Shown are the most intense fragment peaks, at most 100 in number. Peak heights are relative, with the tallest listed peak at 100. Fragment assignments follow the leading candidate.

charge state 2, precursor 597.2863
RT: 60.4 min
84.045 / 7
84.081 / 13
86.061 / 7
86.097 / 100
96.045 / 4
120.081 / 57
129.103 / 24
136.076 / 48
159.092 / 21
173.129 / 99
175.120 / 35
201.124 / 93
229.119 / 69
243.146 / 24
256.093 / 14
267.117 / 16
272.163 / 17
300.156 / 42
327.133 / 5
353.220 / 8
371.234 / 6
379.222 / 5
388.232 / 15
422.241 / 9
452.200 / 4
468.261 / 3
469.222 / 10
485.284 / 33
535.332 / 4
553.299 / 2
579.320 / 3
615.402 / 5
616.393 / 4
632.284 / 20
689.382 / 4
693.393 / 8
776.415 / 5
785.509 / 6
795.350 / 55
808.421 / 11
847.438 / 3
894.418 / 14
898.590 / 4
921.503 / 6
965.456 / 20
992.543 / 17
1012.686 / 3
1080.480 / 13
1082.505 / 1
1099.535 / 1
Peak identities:
y1	175.120
y3	469.222
y4	632.284
y5	795.350
y6	894.418
y7	965.456
y8	1080.480
b2	229.119
b3	300.156
y3-NH3	452.200
a2	201.124
a3	272.163
int. YY	327.133
Imm-L/I	86.097
Imm-Y	136.076
Proposed peptide: LDAVYYYMR
P(correct): 0.99
Alternative assignments: n/a
Modifications: none
Chemical formula: C56H80N12O15S
Error: -0.5 ppm
Matched intensity: 55%
Bonds covered: 7 of 8
Organism: Mus musculus
Order taken from the database: Y7-M8
Probably mixed in: TVALDGTLFQK, charge 2, m/z 596.83; its peaks: y3 422.241, y6 693.393, y7 808.421, y8 921.503, y9 992.543

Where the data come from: The sample analysed here came from Mus musculus. Conditions of this sample: material: nuclear extract; extract: GFP-trap immunoprecipitate. The sample was digested using trypsin. Spectra were acquired by HCD fragmentation; the instrument was Q Exactive HF-X.